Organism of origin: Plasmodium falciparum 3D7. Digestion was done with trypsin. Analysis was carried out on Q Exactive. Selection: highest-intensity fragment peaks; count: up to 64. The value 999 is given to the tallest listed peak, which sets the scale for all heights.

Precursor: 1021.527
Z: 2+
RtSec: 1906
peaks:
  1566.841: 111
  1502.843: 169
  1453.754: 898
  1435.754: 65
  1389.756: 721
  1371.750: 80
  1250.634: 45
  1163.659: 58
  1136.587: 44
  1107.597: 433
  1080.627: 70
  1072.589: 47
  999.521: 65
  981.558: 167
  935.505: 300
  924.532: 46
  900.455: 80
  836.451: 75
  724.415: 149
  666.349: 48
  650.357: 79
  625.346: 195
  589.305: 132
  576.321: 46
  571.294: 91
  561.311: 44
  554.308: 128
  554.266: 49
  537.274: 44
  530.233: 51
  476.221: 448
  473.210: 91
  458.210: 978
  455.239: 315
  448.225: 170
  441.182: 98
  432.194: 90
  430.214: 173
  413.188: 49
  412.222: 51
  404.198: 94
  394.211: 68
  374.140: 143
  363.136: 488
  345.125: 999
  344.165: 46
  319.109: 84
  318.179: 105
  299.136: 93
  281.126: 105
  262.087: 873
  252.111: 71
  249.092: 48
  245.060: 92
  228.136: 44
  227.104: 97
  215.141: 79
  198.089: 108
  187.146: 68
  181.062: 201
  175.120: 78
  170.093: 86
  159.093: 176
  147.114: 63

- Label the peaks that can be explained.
    147.11 y1 +K
  318.18 y3 +NG
  455.24 y4 +H
  554.31 y5 +V
  625.35 y6 +A
  724.42 y7 +V
  924.53 y9 +SI
  981.56 y10 +G
  1080.63 y11 +V
  1453.75 y14 +PEM[Oxidation]
  1566.84 y15 +I
  262.09 b2 +NM[Oxidation]
  363.14 b3 +T
  476.22 b4 +I
  589.31 b5 +I
  1163.66 y12-CH4SO
  1389.76 y14-CH4SO
  1435.75 y14-H2O
  1502.84 y15-CH4SO
  198.09 b2-CH4SO
  245.06 b2-NH3
  299.14 b3-CH4SO
  345.13 b3-H2O
  412.22 b4-CH4SO
  458.21 b4-H2O
  571.29 b5-H2O
  448.23 a4
  561.31 a5
  187.15 internal-TI-CO
  215.14 internal-TI
  227.10 internal-PE
  249.09 internal-M[Oxidation]T
  252.11 internal-HN
  374.14 internal-PEM[Oxidation]
  473.21 internal-PEM[Oxidation]V
  530.23 internal-PEM[Oxidation]VG

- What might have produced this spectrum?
  #1 NM[Oxidation]TIIPEM[Oxidation]VGSIVAVHNGK, 99%

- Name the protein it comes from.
  40S ribosomal protein S19 (PF3D7_1317800, C0H5C2), residues 82 to 100.

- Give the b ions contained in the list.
  b2, b3, b4 and b5.